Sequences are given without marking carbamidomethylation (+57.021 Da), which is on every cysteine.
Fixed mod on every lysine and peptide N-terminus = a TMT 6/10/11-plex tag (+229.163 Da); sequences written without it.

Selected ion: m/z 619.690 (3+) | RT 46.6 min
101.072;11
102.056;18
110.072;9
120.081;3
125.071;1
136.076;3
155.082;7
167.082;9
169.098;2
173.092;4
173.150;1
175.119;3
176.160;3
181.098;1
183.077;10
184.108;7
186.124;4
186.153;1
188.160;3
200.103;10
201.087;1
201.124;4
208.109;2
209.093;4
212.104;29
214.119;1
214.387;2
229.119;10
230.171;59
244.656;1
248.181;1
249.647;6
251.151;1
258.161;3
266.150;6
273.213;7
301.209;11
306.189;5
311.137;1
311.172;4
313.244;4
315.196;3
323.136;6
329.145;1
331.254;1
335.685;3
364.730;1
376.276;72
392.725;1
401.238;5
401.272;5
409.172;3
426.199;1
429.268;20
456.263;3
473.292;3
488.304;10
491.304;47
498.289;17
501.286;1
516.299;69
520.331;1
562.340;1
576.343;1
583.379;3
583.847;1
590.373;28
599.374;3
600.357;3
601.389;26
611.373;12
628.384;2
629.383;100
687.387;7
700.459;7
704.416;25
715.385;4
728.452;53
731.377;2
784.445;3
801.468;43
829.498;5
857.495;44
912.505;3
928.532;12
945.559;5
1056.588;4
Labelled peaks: y1 +K = 376.276; y2 +D = 491.304; y3 +V = 590.373; y4 +N = 704.416; y5 +P = 801.468; y5++ = 401.238; b1 +A = 301.209; b2 +Q = 429.268; b3 +S = 516.299; b4 +L = 629.383; b5 +V = 728.452; b6 +E = 857.495; b7 +A = 928.532; b8 +Q = 1056.588; y2-H2O = 473.292; y4-NH3 = 687.387; y5-NH3 = 784.445; y5-NH3++ = 392.725; y6-NH3 = 912.505; y6-H2O++ = 456.263; b3-H2O = 498.289; b4-H2O = 611.373; a1 = 273.213; a2 = 401.272; a3 = 488.304; a4 = 601.389; a5 = 700.459; a6 = 829.498; EA-CO internal = 173.092; EA-H2O internal = 183.077; PN-CO internal = 184.108; NV-CO internal = 186.124; AQ internal = 200.103; EA internal = 201.087; SL internal = 201.124; PN internal = 212.104; NV internal = 214.119; VE internal = 229.119; EAQ-H2O internal = 311.137; PNV internal = 311.172; EAQ internal = 329.145; EAQP internal = 426.199; Imm-Q = 101.072; Imm-E = 102.056; tag ion = 230.171
Best candidate: AQSLVEAQPNVDK (very high)
Molecular formula: C75[13C]8H139N19[15N]2O26; Intensity explained: 87%; Cleavages seen: 12 of 12; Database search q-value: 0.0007; Protein's organism: Mus musculus; Precursor neutral mass: 1856.048 Da; Residues the ladder does not order: none

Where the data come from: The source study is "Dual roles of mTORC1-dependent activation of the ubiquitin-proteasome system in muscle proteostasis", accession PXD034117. Species of origin: Mus musculus. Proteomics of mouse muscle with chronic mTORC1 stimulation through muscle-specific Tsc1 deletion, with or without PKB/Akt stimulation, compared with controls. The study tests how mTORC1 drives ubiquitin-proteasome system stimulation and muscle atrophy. Digest: trypsin. The experiment used Q Exactive HF as its mass spectrometer.